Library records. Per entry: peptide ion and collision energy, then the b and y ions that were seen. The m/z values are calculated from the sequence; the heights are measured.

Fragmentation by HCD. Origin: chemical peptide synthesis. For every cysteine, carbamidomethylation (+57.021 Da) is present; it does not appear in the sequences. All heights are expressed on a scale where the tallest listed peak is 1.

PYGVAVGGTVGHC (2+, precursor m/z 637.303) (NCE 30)
179.048 <0.26> = y1
261.123 <0.47> = b2
316.107 <0.22> = y2
318.145 <0.72> = b3
373.129 <0.40> = y3
417.213 <0.44> = b4
472.197 <0.13> = y4
488.250 <0.44> = b5
548.283 <0.07> = b12++
573.245 <0.07> = y5
587.319 <0.23> = b6
630.266 <0.17> = y6
687.288 <0.91> = y7
786.356 <0.54> = y8
857.393 <1.00> = y9
956.462 <0.10> = y10
958.499 <0.03> = b11
1013.483 <0.72> = y11
1176.547 <0.23> = y12

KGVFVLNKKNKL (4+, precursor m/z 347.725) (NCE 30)
132.102 <0.05> = y1
186.124 <0.10> = b2
260.197 <0.07> = y2
285.192 <0.59> = b3
286.524 <0.03> = y7+++
315.719 <0.06> = y5++
372.740 <0.59> = y6++
374.240 <0.09> = y3
429.282 <1.00> = y7++
432.261 <0.95> = b4
478.816 <0.31> = y8++
502.335 <0.20> = y4
531.329 <0.09> = b5
552.350 <0.03> = y9++
630.430 <0.20> = y5
744.473 <0.30> = y6
857.557 <0.06> = y7

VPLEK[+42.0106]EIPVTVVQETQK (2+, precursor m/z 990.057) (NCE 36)
147.113 <0.08> = y1
197.128 <0.38> = b2
275.171 <0.06> = y2
310.213 <0.11> = b3
376.219 <0.20> = y3
439.255 <0.21> = b4
505.262 <0.18> = y4
609.361 <0.22> = b5
624.366 <0.11> = b11++
633.320 <0.27> = y5
732.389 <0.34> = y6
738.403 <0.48> = b6
831.457 <0.11> = y7
851.487 <0.28> = b7
932.505 <0.20> = y8
948.540 <0.02> = b8
1031.573 <0.05> = y9
1047.609 <0.02> = b9
1128.626 <1.00> = y10
1241.710 <0.18> = y11
1370.753 <0.07> = y12
1540.858 <0.02> = y13

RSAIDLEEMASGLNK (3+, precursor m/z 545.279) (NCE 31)
147.113 <0.08> = y1
261.156 <0.23> = y2
272.148 <0.01> = b5++
295.169 <0.01> = y6++
315.178 <0.05> = b3
328.690 <0.02> = b6++
360.689 <0.02> = y7++
374.240 <0.02> = y3
393.211 <0.06> = b7++
428.262 <0.14> = b4
431.261 <0.20> = y4
457.733 <0.04> = b8++
518.293 <0.44> = y5
543.289 <1.00> = b5
546.274 <0.02> = y10++
589.330 <0.62> = y6
656.373 <0.65> = b6
720.371 <0.39> = y7
785.415 <0.54> = b7
849.413 <0.32> = y8
914.458 <0.64> = b8
978.456 <0.09> = y9
1045.498 <0.07> = b9
1260.589 <0.02> = b12

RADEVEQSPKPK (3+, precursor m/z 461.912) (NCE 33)
147.113 <0.11> = y1
235.160 <0.07> = y4++
244.166 <0.38> = y2
278.676 <0.06> = y5++
343.172 <0.26> = b3
469.313 <0.19> = y4
472.215 <1.00> = b4
556.345 <0.26> = y5
571.283 <0.81> = b5
619.312 <0.10> = b11++
684.404 <0.11> = y6
700.326 <0.42> = b6
813.446 <0.08> = y7
828.385 <0.11> = b7
915.417 <0.06> = b8

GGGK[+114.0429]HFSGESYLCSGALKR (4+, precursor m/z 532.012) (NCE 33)
115.050 <0.17> = b2
172.072 <0.03> = b3
175.119 <0.28> = y1
272.682 <0.11> = y5++
303.214 <0.07> = y2
316.198 <0.14> = y6++
385.538 <0.05> = y10+++
393.188 <0.07> = b7++
396.213 <0.36> = y7++
416.298 <0.14> = y3
452.755 <0.26> = y8++
486.220 <0.05> = b9++
487.335 <0.10> = y4
529.736 <0.21> = b10++
534.287 <0.19> = y9++
544.357 <0.54> = y5
551.268 <0.09> = b5
577.803 <0.22> = y10++
611.268 <0.28> = b11++
631.389 <0.99> = y6
642.324 <0.09> = y11++
651.992 <0.08> = y16+++
667.810 <0.05> = b12++
670.835 <0.18> = y12++
670.999 <0.10> = y17+++
714.351 <0.12> = y13++
785.369 <0.07> = b7
791.419 <1.00> = y7
856.415 <0.05> = y15++
904.503 <0.22> = y8
1058.465 <0.04> = b10
1067.567 <0.05> = y9
1221.528 <0.06> = b11

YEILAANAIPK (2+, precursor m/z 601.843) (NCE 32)
147.113 <0.05> = y1
244.166 <0.47> = y2
293.113 <1.00> = b2
357.250 <0.04> = y3
399.248 <0.01> = y8++
406.197 <0.20> = b3
428.287 <0.02> = y4
519.281 <0.01> = b4
542.330 <0.04> = y5
590.318 <0.01> = b5
613.367 <0.13> = y6
684.404 <0.31> = y7
797.488 <0.27> = y8
846.436 <0.02> = b8
910.572 <0.19> = y9
1039.615 <0.03> = y10